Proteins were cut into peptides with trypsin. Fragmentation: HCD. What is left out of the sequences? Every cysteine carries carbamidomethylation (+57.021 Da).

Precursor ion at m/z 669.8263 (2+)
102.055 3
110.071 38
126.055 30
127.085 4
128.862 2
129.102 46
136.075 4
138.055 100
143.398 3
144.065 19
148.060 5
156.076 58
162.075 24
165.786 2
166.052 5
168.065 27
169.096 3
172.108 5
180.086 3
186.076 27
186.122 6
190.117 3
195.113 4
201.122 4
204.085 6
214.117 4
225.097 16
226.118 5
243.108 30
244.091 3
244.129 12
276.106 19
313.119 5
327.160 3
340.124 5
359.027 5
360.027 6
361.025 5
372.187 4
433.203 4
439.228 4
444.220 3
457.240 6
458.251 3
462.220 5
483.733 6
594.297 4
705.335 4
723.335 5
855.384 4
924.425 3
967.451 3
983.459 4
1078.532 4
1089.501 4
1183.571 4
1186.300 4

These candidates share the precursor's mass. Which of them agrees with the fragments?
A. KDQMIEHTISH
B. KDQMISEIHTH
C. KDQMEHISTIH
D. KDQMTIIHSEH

A

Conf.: 0.99
Labelled peaks:
* 102.055 = immonium E
* 110.071 = immonium H
* 156.076 = y(1)
* 225.097 = y(2)-18
* 226.118 = b(2)-18
* 243.108 = y(2)
* 244.129 = b(2)
* 372.187 = b(3)
* 439.228 = y(4)-18
* 457.240 = y(4)
* 594.297 = y(5)
* 705.335 = y(6)-18
* 723.335 = y(6)
* 983.459 = b(8)
* 1078.532 = b(9)-18
* 1183.571 = b(10)